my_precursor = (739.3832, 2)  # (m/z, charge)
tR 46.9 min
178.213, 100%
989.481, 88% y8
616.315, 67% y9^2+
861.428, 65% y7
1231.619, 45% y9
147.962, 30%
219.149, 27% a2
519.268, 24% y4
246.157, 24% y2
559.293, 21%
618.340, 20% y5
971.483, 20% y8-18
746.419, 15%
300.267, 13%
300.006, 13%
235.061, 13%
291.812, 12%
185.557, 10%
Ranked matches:
1) FVK(gg)QDQVC(cam)IAR: 99%
Calculated mass: 1476.7507 Da
Share of listed intensity explained: 63%
Cleavages seen: 6 of 10
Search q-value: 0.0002
Neutral mass: 1476.752 Da
Order not shown by the fragments: F1-V2, D5-Q6, C8-I9, A10-R11

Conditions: Sampled organism(s): Homo sapiens. Conditions of this sample: strain: HEK293T; material: cells; genotype: mysterin ATPase mutant (K2426A/K2775A) overexpression; extract: K-ε-GG ubiquitin remnant peptide enrichment. The peptides come from proteins digested with trypsin. MS/MS on Orbitrap Fusion Lumos, fragmentation by HCD.